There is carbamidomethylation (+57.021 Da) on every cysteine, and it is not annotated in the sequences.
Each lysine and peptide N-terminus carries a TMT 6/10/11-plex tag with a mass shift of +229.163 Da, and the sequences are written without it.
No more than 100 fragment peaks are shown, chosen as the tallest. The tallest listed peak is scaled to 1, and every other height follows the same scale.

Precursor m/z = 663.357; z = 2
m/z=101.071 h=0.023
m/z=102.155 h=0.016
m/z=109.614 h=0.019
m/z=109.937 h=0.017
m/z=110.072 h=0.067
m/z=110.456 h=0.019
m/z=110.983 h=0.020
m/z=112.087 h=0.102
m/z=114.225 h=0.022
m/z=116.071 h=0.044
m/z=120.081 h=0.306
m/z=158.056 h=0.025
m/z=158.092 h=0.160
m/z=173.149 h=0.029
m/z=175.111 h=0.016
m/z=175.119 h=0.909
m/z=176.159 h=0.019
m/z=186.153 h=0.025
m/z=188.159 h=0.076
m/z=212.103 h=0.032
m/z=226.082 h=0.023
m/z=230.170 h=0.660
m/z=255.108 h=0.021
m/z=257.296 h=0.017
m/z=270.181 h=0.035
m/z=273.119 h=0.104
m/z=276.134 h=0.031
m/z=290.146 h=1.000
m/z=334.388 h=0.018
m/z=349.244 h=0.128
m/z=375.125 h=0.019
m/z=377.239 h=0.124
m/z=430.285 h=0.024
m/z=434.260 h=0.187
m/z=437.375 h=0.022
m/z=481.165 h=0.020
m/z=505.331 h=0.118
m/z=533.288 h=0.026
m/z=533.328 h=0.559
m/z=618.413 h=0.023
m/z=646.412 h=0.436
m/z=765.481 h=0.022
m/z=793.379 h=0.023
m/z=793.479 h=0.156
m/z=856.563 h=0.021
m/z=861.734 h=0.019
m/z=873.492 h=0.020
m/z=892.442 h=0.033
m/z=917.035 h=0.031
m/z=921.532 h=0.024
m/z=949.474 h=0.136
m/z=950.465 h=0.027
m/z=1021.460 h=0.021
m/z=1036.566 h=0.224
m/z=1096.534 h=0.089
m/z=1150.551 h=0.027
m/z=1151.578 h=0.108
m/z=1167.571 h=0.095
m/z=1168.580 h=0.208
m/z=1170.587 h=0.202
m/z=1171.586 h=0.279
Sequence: FGVLFQDDR
Confidence in the match: 0.99
Other contenders: none close
Mods: only the fixed ones; Calculated monoisotopic mass: 1324.6978 Da; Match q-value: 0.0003; Observed mass: 1324.699 Da; Residues the ladder does not order: none
Fragment matches: 101.071 imm(Q), 112.087 imm(R-NH3), 120.081 imm(F), 158.092 y1-NH3, 175.119 y1, 230.170 cleaved tag, 270.181 int GVL, 273.119 y2-NH3, 276.134 int FQ, 290.146 y2, 349.244 a1, 377.239 b1, 434.260 b2, 505.331 a3, 533.328 b3, 618.413 a4, 646.412 b4, 765.481 a5, 793.379 y6, 793.479 b5, 921.532 b6, 949.474 y8, 1036.566 b7

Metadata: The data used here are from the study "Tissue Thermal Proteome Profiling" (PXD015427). Sample organism: Rattus norvegicus. Thermal proteome profiling is applied to tissues from animals dosed with the histone deacetylase inhibitor panobinostat, and to whole blood, to map proteome-wide thermal stability and organ-specific target and off-target engagement. Samples heated across a temperature range are multiplexed with TMT10 labels, so each run holds several temperature points. Proteolysis was carried out with trypsin. Recorded with HCD fragmentation (instrument: Q Exactive).